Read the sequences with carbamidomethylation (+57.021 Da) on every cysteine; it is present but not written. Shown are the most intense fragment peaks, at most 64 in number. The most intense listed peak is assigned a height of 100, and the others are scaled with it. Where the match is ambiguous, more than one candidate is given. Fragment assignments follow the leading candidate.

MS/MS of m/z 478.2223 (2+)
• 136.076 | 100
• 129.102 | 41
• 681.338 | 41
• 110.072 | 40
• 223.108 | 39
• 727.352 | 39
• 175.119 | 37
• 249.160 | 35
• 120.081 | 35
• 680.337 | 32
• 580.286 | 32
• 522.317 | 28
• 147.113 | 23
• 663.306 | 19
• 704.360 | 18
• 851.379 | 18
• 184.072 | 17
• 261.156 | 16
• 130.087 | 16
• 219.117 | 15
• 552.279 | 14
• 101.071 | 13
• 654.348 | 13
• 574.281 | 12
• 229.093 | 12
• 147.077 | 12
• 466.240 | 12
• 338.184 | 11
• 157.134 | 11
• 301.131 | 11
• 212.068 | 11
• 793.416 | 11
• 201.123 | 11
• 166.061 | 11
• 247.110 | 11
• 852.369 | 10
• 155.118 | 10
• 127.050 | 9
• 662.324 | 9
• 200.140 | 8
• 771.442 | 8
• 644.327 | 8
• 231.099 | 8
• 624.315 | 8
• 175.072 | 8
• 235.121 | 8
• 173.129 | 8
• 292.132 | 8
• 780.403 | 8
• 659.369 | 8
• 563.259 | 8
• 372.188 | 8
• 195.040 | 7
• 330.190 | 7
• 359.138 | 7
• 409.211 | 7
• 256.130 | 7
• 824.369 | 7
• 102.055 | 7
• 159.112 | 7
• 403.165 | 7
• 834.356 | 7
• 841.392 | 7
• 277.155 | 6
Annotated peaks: immonium Q = 101.071, immonium F = 120.081, immonium Y = 136.076, y(1) = 175.119, b(2)-NH3 = 212.068, b(2) = 229.093, y(2) = 338.184, b(3)-NH3 = 359.138, y(3) = 466.240, y(4)-NH3 = 563.259, y(4) = 580.286, y(5) = 727.352, y(6)-NH3 = 824.369, y(6) = 841.392
Call: NNFNQYR, almost certain
Calculated monoisotopic mass: 954.4308 Da | Precursor mass error: -0.8 ppm | Neutral mass: 954.430 Da

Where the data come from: Enzyme used for proteolysis: trypsin. Which fragmentation method? HCD.